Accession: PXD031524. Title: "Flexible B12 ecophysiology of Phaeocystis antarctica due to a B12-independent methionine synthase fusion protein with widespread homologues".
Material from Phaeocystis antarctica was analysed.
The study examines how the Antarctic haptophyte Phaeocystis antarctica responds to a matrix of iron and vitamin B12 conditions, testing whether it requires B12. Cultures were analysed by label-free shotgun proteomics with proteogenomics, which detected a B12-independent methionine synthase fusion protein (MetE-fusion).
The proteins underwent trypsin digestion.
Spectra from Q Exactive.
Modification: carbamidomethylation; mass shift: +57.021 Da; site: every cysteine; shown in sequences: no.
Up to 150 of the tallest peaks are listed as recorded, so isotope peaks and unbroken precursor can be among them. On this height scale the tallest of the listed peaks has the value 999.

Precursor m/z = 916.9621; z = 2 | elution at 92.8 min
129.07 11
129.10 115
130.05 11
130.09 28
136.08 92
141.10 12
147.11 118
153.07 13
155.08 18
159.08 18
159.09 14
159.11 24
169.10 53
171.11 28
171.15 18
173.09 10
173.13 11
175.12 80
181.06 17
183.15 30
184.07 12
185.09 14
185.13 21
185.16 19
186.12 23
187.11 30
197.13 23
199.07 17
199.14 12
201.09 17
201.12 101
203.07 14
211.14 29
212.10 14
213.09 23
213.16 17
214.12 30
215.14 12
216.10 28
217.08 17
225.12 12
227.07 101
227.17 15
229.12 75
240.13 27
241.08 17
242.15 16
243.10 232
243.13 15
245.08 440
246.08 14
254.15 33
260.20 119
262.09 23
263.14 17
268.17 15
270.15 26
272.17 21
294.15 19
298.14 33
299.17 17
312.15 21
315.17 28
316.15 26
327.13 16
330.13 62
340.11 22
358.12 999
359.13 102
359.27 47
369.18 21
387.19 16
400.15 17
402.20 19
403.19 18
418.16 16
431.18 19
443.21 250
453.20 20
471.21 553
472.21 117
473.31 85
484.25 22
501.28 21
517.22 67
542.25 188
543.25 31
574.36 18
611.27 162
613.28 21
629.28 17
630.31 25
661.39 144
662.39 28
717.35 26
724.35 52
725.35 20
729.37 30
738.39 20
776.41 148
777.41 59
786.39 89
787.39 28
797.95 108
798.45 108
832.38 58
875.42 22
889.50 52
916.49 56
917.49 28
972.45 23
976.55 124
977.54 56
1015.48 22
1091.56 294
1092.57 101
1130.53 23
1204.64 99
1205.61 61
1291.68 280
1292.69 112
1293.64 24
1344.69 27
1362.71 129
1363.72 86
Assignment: [Acetyl]-AEDLASLDSIDSTNVLK
Confidence: very strong, 99%
Next best: nothing close
Modifications: acetylation on the N-terminus
Chemical formula: C77H129N19O32
Monoisotopic mass: 1831.9051 Da
Precursor error: +2.5 ppm
Intensity explained: 73%
Bond coverage: 14 of 16
Taxon: Phaeocystis antarctica
Observed mass: 1831.910 Da
Identified fragments:
ion	m/z
y1-H2O	129.10
y1-NH3	130.09
y1	147.11
internal AS	159.08
internal SL-CO	173.13
internal LA	185.13
internal VL-CO	185.16
internal NV-CO	186.12
internal SL	201.12
internal DS	203.07
internal VL	213.16
internal NV	214.12
internal TN	216.10
internal ED-CO	217.08
internal ED-H2O	227.07
internal DL	229.12
b2	243.10
internal ED	245.08
internal ED 13C	246.08
y2	260.20
internal SLD-H2O	298.14
internal TNV	315.17
internal SLD	316.15
a3	330.13
b3-H2O	340.11
b3	358.12
b3 13C	359.13
y3	359.27
internal DLAS	387.19
internal STNV	402.20
internal SLDS	403.19
internal DSTN	418.16
internal DSID	431.18
a4	443.21
b4-H2O	453.20
b4	471.21
b4 13C	472.21
y4	473.31
b5	542.25
b5 13C	543.25
y5	574.36
b6-H2O	611.27
b6	629.28
y6	661.39
y6 13C	662.39
b7-H2O	724.35
b7-H2O 13C	725.35
y7	776.41
y7 13C	777.41
y8	889.50
y10	1091.56
y10 13C	1092.57
y11	1204.64
y12	1291.68
y13	1362.71
y13 13C	1363.72